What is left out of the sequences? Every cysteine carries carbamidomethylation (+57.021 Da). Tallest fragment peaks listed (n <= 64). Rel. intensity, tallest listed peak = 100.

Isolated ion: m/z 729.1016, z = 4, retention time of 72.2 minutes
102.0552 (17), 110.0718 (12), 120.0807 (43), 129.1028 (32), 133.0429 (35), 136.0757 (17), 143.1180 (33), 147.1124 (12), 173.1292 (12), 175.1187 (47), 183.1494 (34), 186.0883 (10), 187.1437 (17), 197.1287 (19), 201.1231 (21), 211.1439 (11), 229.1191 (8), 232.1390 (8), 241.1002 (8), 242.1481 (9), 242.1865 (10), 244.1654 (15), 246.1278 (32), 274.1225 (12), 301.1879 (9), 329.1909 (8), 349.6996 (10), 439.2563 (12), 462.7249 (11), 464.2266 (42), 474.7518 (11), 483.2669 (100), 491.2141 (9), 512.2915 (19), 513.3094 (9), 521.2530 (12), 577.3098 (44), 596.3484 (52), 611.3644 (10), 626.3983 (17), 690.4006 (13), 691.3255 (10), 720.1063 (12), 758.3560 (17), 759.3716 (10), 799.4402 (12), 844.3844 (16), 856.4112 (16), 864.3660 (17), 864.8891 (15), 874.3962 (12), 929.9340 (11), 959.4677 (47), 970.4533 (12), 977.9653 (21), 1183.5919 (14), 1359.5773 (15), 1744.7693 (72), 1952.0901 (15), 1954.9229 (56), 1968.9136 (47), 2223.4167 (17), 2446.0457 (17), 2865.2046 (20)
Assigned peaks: {"y1+": 175.1187, "y4+": 483.2669, "y5+": 596.3484, "y14++": 844.3844, "y15+": 1744.7693, "y17+": 1954.9229, "y17++": 977.9653, "b4+": 512.2915, "b5+": 611.3644, "b6++": 349.6996, "b7+": 799.4402, "b8+": 959.4677, "Imm-H": 110.0718, "Imm-F": 120.0807, "Imm-C(cam)": 133.0429}
Rank 1: RLNQVSTCPLGGFDNHFCVDIPPNR (confidence 90%)
Modifications: only the fixed ones
Molecular formula: C125H193N39O38S2
Monoisotopic mass: 2912.3810 Da
Precursor mass error: -1.3 ppm
Share of listed intensity explained: 40%
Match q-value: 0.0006
Taxon: Drosophila melanogaster
Order taken from the database: R1-Q4, P9-L10, G12-D20, P22-N24

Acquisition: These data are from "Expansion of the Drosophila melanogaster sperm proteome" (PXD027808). Organism of origin: Drosophila melanogaster. Sample details: strain: w1118; material: sperm from seminal vesicles; time: 7 days old; medium: cornmeal medium. The digest was prepared with trypsin. The instrument in this experiment was Q Exactive.